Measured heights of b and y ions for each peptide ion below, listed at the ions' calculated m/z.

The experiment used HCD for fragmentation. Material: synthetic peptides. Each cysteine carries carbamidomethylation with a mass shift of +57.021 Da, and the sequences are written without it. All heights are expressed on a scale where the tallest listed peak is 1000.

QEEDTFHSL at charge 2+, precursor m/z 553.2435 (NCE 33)
110.071 [1000] (imm H)
132.102 [80] (y1)
219.134 [200] (y2)
258.108 [100] (b2)
302.658 [40] (y5++)
356.193 [670] (y3)
387.151 [20] (b3)
444.180 [30] (b7++)
487.696 [100] (b8++)
503.261 [210] (y4)
604.309 [240] (y5)
719.336 [220] (y6)
848.378 [180] (y7)
977.421 [50] (y8)

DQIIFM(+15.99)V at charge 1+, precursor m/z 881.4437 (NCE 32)
244.093 [1000] (b2)
265.122 [310] (y2)
357.177 [860] (b3)
412.190 [360] (y3)
470.261 [200] (b4)
525.274 [50] (y4)
617.329 [50] (b5)
638.358 [20] (y5)
764.365 [10] (b6)

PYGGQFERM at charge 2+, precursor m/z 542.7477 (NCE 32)
261.123 [110] (b2)
306.159 [40] (y2)
318.145 [50] (b3)
375.166 [10] (b4)
435.202 [20] (y3)
494.221 [10] (y8++)
582.270 [80] (y4)
710.329 [30] (y5)
767.350 [100] (y6)
824.372 [1000] (y7)
987.435 [680] (y8)

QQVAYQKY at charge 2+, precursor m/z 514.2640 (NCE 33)
182.081 [179] (y1)
257.124 [263] (b2)
310.176 [1000] (y2)
356.193 [95] (b3)
386.205 [21] (y6++)
423.727 [168] (b7++)
427.230 [53] (b4)
438.235 [211] (y3)
601.298 [389] (y4)
672.335 [663] (y5)
718.352 [32] (b6)
771.404 [305] (y6)
899.462 [21] (y7)

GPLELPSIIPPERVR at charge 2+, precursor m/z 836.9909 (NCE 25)
155.081 [43] (b2)
175.119 [298] (y1)
268.166 [64] (b3)
274.187 [43] (y2)
397.208 [170] (b4)
430.288 [192] (y3)
510.292 [404] (b5)
582.348 [404] (y10++)
638.890 [1000] (y11++)
694.377 [43] (b7)
703.412 [106] (y12++)
753.437 [553] (y6)
759.954 [128] (y13++)
807.461 [128] (b8)
866.521 [128] (y7)
920.545 [277] (b9)
1163.690 [575] (y10)
1243.693 [64] (b12)
1276.774 [43] (y11)
1498.863 [149] (b14)

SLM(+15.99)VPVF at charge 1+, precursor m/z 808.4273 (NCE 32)
166.086 [10] (y1)
201.123 [80] (b2)
265.155 [90] (y2)
348.159 [1000] (b3)
362.207 [670] (y3)
447.227 [130] (b4)
461.276 [130] (y4)
544.280 [60] (b5)
643.348 [10] (b6)

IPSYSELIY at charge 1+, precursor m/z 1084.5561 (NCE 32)
211.144 [110] (b2)
295.165 [50] (y2)
298.176 [150] (b3)
461.239 [100] (b4)
548.271 [90] (b5)
677.314 [1000] (b6)
790.398 [390] (b7)
903.482 [60] (b8)
971.472 [50] (y8)

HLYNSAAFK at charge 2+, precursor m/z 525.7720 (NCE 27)
147.113 [220] (y1)
251.150 [710] (b2)
294.181 [230] (y2)
343.666 [50] (b6++)
365.218 [90] (y3)
379.185 [40] (b7++)
414.214 [50] (b3)
436.255 [20] (y4)
457.243 [10] (y8++)
523.287 [40] (y5)
528.257 [20] (b4)
615.289 [40] (b5)
637.330 [100] (y6)
686.326 [90] (b6)
757.363 [360] (b7)
800.394 [1000] (y7)
904.431 [130] (b8)
913.478 [470] (y8)